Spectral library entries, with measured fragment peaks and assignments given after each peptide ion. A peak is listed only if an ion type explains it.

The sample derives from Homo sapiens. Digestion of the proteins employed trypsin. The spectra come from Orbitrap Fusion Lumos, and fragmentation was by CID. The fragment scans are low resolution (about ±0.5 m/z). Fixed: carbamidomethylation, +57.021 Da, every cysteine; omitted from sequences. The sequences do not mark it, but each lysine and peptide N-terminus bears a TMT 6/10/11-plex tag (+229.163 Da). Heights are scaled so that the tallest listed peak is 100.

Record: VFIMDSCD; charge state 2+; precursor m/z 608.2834
'276.07' '8' y2-H2O
'294.08' '42' y2
'329.47' '17' b1
'363.13' '8' y3-H2O
'381.17' '35' y3
'476.33' '26' b2
'478.17' '13' y4-H2O
'496.19' '38' y4
'589.46' '100' b3
'590.32' '30' b3 iso1
'599.37' '70' p-H2O++
'627.23' '45' y5
'720.49' '96' b4
'740.29' '13' y6
'835.55' '87' b5
'887.36' '13' y7
'904.51' '11' b6-H2O
'922.57' '93' b6
Chance of being right: 99%

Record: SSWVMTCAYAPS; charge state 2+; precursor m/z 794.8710
'274.17' '5' y3
'437.25' '1' y4
'590.37' '3' b3
'668.37' '2' y6
'689.44' '5' b4
'769.46' '2' y7
'786.05' '5' p-H2O++
'820.54' '5' b5
'900.47' '2' y8
'921.56' '4' b6
'1081.55' '3' b7
'1152.60' '7' b8
'1315.64' '22' b9
'1386.73' '100' b10
Chance of being right: 99%

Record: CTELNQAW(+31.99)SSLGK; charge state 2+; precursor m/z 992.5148
'376.27' '42' y1
'433.30' '51' y2
'920.50' '63' y6-H2O
'921.43' '42' y6-H2O iso1
'983.64' '68' p-H2O++
'1046.56' '100' b7
'1551.79' '58' b11
Chance of being right: 90%

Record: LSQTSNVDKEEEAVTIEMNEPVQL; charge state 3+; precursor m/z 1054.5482
'456.31' '9' y4
'457.31' '2' y4 iso1
'699.41' '2' y6
'830.48' '4' y7
'831.53' '2' y7 iso1
'910.27' '4' b12++
'945.85' '6' b13++
'959.56' '22' b7 or y8
'995.43' '41' b14++
'1036.89' '9' b15-H2O++
'1102.11' '13' y17++ or b16++
'1167.02' '23' b17++
'1173.66' '8' y10
'1174.70' '5' y10 iso1
'1232.53' '14' b18++
'1289.53' '13' b19++
'1354.16' '100' b20++
Chance of being right: 99%